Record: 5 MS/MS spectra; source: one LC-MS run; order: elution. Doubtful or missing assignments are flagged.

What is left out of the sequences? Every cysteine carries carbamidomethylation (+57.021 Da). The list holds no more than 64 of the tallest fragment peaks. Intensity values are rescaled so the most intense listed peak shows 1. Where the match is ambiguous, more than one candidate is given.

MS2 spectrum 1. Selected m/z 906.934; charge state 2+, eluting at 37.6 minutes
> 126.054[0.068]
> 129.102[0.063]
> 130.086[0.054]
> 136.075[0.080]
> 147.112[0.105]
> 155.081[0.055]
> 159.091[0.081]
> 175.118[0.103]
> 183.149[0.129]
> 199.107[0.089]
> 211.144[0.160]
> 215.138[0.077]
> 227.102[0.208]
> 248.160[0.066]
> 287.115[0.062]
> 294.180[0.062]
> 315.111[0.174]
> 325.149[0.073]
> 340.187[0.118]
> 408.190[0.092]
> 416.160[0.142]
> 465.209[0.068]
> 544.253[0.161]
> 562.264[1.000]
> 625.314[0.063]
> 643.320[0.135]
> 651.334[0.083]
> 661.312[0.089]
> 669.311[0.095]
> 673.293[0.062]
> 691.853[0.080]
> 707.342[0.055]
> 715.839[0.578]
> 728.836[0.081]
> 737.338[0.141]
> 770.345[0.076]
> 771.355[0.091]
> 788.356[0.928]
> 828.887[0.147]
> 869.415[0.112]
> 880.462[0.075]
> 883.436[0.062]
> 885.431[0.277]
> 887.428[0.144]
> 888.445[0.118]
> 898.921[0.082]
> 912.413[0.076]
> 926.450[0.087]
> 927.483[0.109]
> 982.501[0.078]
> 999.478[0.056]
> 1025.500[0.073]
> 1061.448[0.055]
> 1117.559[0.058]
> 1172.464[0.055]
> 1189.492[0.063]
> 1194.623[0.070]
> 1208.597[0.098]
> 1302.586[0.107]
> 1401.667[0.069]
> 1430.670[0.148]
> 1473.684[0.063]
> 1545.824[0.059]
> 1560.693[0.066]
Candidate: IPEPGCTK[Carbamyl]VPEPGCTK (confidence 60%); alternatively [Carbamyl]-IPEPGCTKVPEPGCTK (confidence 30%)
Peak assignments (top candidate): [(147.112, "y1"), (248.160, "y2"), (408.190, "y3"), (465.209, "y4"), (562.264, "y5"), (788.356, "y7"), (887.428, "y8"), (1473.684, "y13"), (737.338, "y13^2+"), (211.144, "b2"), (340.187, "b3"), (926.450, "b8"), (1025.500, "b9"), (129.102, "y1-H2O"), (130.086, "y1-NH3"), (544.253, "y5-H2O"), (673.293, "y6-H2O"), (770.345, "y7-H2O"), (869.415, "y8-H2O"), (1302.586, "y11-NH3"), (728.836, "y13-NH3^2+"), (183.149, "a2"), (155.081, "PG internal"), (199.107, "PE-CO internal"), (227.102, "PE internal"), (315.111, "PGC internal"), (416.160, "PGCT internal")]

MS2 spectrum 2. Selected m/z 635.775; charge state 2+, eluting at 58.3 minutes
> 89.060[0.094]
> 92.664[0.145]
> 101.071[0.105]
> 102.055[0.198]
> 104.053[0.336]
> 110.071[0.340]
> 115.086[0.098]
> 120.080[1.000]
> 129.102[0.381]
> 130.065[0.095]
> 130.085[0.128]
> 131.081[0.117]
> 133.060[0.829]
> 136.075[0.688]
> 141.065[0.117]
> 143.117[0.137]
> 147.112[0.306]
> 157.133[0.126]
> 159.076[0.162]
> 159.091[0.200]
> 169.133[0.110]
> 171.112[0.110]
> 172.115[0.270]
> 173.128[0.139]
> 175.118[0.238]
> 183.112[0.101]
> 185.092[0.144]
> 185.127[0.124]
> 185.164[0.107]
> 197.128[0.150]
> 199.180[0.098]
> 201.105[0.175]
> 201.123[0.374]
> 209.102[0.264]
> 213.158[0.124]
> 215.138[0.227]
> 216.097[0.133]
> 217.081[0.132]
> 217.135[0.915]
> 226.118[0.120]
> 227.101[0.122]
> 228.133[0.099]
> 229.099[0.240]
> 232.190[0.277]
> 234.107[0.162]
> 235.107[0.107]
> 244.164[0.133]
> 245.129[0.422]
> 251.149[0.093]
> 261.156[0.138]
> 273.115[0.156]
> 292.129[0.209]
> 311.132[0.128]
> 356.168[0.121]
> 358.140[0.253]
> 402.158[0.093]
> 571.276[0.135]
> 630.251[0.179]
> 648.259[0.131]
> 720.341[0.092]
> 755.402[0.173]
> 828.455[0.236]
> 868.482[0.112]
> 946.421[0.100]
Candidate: MLSGFSPMEGTN (confidence 80%)
Peak assignments: [(133.060, "y1"), (234.107, "y2"), (648.259, "y6"), (245.129, "b2"), (720.341, "b7"), (216.097, "y2-H2O"), (217.081, "y2-NH3"), (273.115, "y3-H2O"), (402.158, "y4-H2O"), (630.251, "y6-H2O"), (217.135, "a2"), (292.129, "SGF internal"), (358.140, "PME internal"), (102.055, "imm(E)"), (104.053, "imm(M)"), (120.080, "imm(F)")]

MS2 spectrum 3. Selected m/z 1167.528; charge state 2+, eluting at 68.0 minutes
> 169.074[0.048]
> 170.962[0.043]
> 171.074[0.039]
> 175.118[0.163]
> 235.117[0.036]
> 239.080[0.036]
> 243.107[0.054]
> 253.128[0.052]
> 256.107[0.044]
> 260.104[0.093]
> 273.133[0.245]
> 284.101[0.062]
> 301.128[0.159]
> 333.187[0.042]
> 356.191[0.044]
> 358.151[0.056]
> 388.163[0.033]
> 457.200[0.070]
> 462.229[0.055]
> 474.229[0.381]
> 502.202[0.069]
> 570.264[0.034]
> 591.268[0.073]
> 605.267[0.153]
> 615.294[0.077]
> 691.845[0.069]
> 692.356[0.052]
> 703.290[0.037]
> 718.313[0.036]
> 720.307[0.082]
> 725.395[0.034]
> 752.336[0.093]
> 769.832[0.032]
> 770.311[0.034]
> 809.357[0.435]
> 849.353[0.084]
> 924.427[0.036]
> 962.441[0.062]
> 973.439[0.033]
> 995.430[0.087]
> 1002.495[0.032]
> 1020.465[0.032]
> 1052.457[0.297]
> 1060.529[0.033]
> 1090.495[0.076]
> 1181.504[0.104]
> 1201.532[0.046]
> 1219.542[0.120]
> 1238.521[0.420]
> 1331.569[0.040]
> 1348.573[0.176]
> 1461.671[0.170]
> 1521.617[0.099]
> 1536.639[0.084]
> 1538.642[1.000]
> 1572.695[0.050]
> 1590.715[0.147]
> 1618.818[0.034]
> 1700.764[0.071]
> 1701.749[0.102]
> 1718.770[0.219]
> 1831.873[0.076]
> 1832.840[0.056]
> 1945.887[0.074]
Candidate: MQQNIQELEEQLEEEESAR with an M+1 precursor (confidence 90%)
Bond coverage: 16 of 18
Peak assignments: [(175.118, "y1"), (333.187, "y3"), (462.229, "y4"), (591.268, "y5"), (720.307, "y6"), (849.353, "y7"), (962.441, "y8"), (1090.495, "y9"), (1219.542, "y10"), (1348.573, "y11"), (1461.671, "y12"), (1590.715, "y13"), (1718.770, "y14"), (1831.873, "y15"), (1945.887, "y16"), (973.439, "y16^2+"), (260.104, "b2"), (388.163, "b3"), (502.202, "b4"), (615.294, "b5"), (703.290, "y6-NH3"), (1201.532, "y10-H2O"), (1331.569, "y11-NH3"), (1572.695, "y13-H2O"), (1700.764, "y14-H2O"), (1701.749, "y14-NH3"), (356.191, "QNI internal")]

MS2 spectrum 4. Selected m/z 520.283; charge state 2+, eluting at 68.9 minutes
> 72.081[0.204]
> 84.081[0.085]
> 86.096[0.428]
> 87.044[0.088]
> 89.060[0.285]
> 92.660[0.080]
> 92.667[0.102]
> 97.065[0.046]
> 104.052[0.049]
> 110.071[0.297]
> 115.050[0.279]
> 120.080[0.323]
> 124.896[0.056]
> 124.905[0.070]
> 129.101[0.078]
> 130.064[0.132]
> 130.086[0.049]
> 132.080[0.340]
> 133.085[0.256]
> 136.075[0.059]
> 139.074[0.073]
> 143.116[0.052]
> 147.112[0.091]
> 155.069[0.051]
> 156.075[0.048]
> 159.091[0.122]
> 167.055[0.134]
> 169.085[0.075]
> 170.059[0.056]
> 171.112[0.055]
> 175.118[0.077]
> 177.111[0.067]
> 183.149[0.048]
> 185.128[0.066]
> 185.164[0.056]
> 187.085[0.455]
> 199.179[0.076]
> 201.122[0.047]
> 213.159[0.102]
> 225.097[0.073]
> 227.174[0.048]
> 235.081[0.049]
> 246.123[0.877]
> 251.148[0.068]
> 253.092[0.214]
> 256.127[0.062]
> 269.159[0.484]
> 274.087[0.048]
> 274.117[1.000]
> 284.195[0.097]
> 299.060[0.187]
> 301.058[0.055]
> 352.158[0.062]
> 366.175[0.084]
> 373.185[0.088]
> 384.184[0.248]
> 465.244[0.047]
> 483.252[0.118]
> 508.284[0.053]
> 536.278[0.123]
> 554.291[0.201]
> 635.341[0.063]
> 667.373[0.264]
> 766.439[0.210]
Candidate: SWVLAVDHL (confidence 99%)
Bond coverage: 6 of 8
Peak assignments: [(269.159, "y2"), (384.184, "y3"), (483.252, "y4"), (554.291, "y5"), (667.373, "y6"), (766.439, "y7"), (274.117, "b2"), (373.185, "b3"), (251.148, "y2-H2O"), (366.175, "y3-H2O"), (465.244, "y4-H2O"), (536.278, "y5-H2O"), (246.123, "a2"), (143.116, "AV-CO internal"), (171.112, "AV internal"), (185.128, "LA internal"), (185.164, "VL-CO internal"), (213.159, "VL internal"), (225.097, "DH-CO internal"), (253.092, "DH internal"), (284.195, "VLA internal"), (352.158, "VDH internal"), (72.081, "imm(V)"), (86.096, "imm(L/I)"), (110.071, "imm(H)"), (159.091, "imm(W)")]

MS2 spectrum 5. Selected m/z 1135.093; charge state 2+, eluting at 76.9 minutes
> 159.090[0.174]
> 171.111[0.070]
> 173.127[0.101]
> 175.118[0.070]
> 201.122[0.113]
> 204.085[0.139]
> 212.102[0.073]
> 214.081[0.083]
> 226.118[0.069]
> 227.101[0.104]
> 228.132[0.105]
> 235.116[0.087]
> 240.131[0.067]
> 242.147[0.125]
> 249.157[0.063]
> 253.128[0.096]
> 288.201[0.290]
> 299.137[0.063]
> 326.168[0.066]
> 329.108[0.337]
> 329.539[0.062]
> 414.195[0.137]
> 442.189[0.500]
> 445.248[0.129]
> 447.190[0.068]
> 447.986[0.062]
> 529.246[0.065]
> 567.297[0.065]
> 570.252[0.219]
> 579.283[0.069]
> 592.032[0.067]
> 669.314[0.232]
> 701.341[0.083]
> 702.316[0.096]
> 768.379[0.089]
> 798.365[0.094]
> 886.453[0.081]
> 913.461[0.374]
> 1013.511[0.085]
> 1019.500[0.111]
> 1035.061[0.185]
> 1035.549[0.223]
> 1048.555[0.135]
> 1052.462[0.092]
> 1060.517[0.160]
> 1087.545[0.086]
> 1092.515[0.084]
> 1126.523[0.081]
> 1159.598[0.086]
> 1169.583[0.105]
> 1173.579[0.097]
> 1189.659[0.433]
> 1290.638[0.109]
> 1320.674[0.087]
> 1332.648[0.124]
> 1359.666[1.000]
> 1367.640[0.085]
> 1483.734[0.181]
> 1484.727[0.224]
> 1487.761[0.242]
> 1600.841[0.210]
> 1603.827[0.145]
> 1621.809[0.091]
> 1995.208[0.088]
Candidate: [Formyl]-NADLQVLKPEPELVYEDLR (confidence 90%)
Bond coverage: 10 of 18
Peak assignments: [(175.118, "y1"), (288.201, "y2"), (567.297, "y9^2+"), (1359.666, "y11"), (1487.761, "y12"), (1600.841, "y13"), (214.081, "b2"), (329.108, "b3"), (442.189, "b4"), (570.252, "b5"), (669.314, "b6"), (1019.500, "y8-NH3"), (414.195, "a4")]

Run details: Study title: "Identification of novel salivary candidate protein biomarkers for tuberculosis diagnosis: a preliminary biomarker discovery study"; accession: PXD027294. organism=Homo sapiens. Saliva from people presenting with symptoms suggestive of tuberculosis was profiled by label-free shotgun proteomics to find candidate diagnostic protein biomarkers. Eleven confirmed TB cases were age-matched with eleven patients with other respiratory diseases, and pooled TB and non-TB samples were also run. Experimental condition: material: saliva. Proteins were digested with trypsin. For these measurements the instrument was Q Exactive and fragmentation was done by HCD.